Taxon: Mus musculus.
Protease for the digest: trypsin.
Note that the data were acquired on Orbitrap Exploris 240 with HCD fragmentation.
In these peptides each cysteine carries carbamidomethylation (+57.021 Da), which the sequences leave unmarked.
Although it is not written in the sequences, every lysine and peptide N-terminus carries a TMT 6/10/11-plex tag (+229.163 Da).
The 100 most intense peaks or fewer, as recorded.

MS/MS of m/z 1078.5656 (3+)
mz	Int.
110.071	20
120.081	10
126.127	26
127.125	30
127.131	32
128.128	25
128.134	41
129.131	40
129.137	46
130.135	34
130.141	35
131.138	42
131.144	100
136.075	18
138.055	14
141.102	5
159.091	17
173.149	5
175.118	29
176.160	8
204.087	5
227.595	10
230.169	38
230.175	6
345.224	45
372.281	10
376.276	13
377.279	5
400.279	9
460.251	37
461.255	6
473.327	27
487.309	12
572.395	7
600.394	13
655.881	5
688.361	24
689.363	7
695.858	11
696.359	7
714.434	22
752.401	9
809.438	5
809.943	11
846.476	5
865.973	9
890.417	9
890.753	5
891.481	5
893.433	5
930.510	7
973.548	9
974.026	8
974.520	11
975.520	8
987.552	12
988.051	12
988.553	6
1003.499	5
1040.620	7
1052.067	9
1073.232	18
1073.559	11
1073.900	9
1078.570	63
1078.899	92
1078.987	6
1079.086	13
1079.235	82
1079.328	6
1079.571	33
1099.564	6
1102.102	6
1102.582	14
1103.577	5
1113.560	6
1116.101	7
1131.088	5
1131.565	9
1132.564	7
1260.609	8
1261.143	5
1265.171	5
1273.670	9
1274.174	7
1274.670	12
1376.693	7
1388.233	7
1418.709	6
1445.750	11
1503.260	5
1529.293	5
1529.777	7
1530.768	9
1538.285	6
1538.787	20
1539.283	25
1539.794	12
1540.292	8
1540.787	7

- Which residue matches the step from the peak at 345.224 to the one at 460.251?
  The step is 115.027; aspartate (D) has residue mass 115.027 and matches it.

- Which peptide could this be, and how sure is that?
  GISLNMEQWSQLKEQISDIDDAVR (0.99)

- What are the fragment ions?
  [(175.118, "y(1)"), (345.224, "y(3)"), (460.251, "y(4)"), (688.361, "y(6)"), (890.417, "y(8)"), (1003.499, "y(9)"), (1131.565, "y(10)"), (1260.609, "y(11)"), (809.438, "y(12)²⁺"), (865.973, "y(13)²⁺"), (400.279, "b(2)"), (487.309, "b(3)"), (600.394, "b(4)"), (714.434, "b(5)"), (974.520, "b(7)"), (1102.582, "b(8)"), (987.552, "b(13)²⁺"), (1052.067, "b(14)²⁺"), (1116.101, "b(15)²⁺"), (1273.670, "b(18)²⁺"), (1113.560, "y(10)-H2O"), (1265.171, "b(18)-NH3²⁺"), (372.281, "a(2)"), (572.395, "a(4)"), (1078.570, "precursor³⁺"), (159.091, "immonium W"), (230.169, "tag ion"), (126.127, "reporter"), (127.125, "reporter"), (127.131, "reporter"), (128.128, "reporter"), (128.134, "reporter"), (129.131, "reporter"), (129.137, "reporter"), (130.135, "reporter"), (130.141, "reporter"), (131.138, "reporter"), (131.144, "reporter"), (461.255, "y(4)+i"), (689.363, "y(6)+i"), (975.520, "b(7)+i"), (988.051, "b(13)²⁺+i"), (988.553, "b(13)²⁺+2i"), (1078.899, "precursor³⁺+i"), (1079.235, "precursor³⁺+2i"), (1079.571, "precursor³⁺+3i"), (1103.577, "b(8)+i"), (1132.564, "y(10)+i"), (1274.174, "b(18)²⁺+i"), (1274.670, "b(18)²⁺+2i")]

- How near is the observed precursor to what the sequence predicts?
  The calculated m/z is 1078.5674, so the error is -1.7 ppm.